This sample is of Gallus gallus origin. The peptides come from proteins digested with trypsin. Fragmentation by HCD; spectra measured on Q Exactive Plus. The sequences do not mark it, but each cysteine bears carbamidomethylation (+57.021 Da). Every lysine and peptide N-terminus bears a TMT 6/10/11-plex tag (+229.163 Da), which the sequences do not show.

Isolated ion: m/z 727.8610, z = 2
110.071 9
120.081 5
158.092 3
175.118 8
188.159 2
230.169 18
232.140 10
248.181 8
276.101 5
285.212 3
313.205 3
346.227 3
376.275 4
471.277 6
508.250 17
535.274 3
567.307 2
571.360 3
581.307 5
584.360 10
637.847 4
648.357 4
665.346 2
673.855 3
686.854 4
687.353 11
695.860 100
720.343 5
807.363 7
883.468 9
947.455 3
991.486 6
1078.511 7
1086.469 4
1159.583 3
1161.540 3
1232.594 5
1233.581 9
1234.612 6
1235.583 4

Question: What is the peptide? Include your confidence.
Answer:
  M(ox)SALPSDFEGR - very strong

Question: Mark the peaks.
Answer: y1 = 175.118, y2 = 232.140, y4 = 508.250, y7 = 807.363, y9 = 991.486, y10 = 1078.511, b3 = 535.274, b4 = 648.357, y1-NH3 = 158.092, b3-CH4SO = 471.277, b4-CH4SO = 584.360, b7-CH4SO = 883.468, b9-CH4SO = 1159.583, prec-CH4SO^2 = 695.860, immonium F = 120.081, intact tag = 230.169